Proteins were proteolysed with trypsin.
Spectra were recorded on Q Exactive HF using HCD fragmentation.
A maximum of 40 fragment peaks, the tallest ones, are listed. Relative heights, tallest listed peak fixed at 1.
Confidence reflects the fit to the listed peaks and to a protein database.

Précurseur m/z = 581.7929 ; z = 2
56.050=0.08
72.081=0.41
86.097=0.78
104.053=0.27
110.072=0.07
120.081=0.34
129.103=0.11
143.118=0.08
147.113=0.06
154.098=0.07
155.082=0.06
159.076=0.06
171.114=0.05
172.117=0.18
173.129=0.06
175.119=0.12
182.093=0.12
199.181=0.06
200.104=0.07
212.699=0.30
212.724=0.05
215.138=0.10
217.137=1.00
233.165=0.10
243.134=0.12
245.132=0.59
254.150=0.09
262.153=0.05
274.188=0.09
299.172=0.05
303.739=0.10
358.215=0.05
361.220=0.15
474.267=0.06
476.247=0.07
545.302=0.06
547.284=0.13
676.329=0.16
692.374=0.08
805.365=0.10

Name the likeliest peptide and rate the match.
MLIEEADVSR, probability 0.99

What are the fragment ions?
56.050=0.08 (none)
72.081=0.41 (V immonium)
86.097=0.78 (L/I immonium)
104.053=0.27 (M immonium)
110.072=0.07 (none)
120.081=0.34 (none)
129.103=0.11 (none)
143.118=0.08 (none)
147.113=0.06 (none)
154.098=0.07 (none)
155.082=0.06 (none)
159.076=0.06 (none)
171.114=0.05 (none)
172.117=0.18 (none)
173.129=0.06 (none)
175.119=0.12 (y1)
182.093=0.12 (none)
199.181=0.06 (none)
200.104=0.07 (none)
212.699=0.30 (none)
212.724=0.05 (none)
215.138=0.10 (int IE-CO)
217.137=1.00 (a2)
233.165=0.10 (none)
243.134=0.12 (int IE)
245.132=0.59 (b2)
254.150=0.09 (none)
262.153=0.05 (y2)
274.188=0.09 (none)
299.172=0.05 (none)
303.739=0.10 (none)
358.215=0.05 (b3)
361.220=0.15 (y3)
474.267=0.06 (none)
476.247=0.07 (y4)
545.302=0.06 (none)
547.284=0.13 (y5)
676.329=0.16 (y6)
692.374=0.08 (none)
805.365=0.10 (y7)
Looks chimeric with: QAVGDFAAEVR/2 at m/z 581.80, with 200.104 b2, 274.188 y2, 299.172 b3, 474.267 y4, 545.302 y5, 692.374 y6